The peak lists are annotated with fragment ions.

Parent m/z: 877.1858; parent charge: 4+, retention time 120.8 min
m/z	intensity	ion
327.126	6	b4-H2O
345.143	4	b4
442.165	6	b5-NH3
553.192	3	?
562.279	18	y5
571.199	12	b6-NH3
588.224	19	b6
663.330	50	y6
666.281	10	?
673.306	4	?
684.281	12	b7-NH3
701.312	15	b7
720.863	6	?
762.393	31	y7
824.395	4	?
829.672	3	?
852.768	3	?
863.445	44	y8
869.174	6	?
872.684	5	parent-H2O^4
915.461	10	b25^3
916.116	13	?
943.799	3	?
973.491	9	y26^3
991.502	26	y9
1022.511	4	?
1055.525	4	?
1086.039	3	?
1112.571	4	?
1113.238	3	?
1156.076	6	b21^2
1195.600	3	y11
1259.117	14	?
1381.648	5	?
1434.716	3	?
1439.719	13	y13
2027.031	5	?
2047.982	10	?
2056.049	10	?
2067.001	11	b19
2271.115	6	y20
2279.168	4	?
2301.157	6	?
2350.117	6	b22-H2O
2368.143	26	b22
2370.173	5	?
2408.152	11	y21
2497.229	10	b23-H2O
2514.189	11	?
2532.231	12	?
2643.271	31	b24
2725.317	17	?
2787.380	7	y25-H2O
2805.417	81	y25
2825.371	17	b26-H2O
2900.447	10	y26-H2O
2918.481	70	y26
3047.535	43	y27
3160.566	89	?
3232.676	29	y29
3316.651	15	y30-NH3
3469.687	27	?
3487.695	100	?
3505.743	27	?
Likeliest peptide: GDTANEIGQVLHFENVKDVPFGFQTVTSDVNK
Estimated confidence: 90%
Alternative assignments: none
Modified residues: none
Molecular formula: C155H237N41O52
Matched intensity: 61%
Bond coverage: 15 of 31
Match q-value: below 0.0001
Protein match: Serpin B5 (SERPINB5, P36952)
Taxon: Homo sapiens
Measured neutral mass: 3504.714 Da
Order taken from the database: G1-T3, G8-L11, F13-V19, P20-F21, S28-K32

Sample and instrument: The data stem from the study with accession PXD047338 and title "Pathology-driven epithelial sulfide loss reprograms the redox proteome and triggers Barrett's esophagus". This sample is of Homo sapiens origin. Sample conditions: material: esophageal biopsy. Digest: trypsin. The mass spectrometer used for acquisition was timsTOF Pro 2.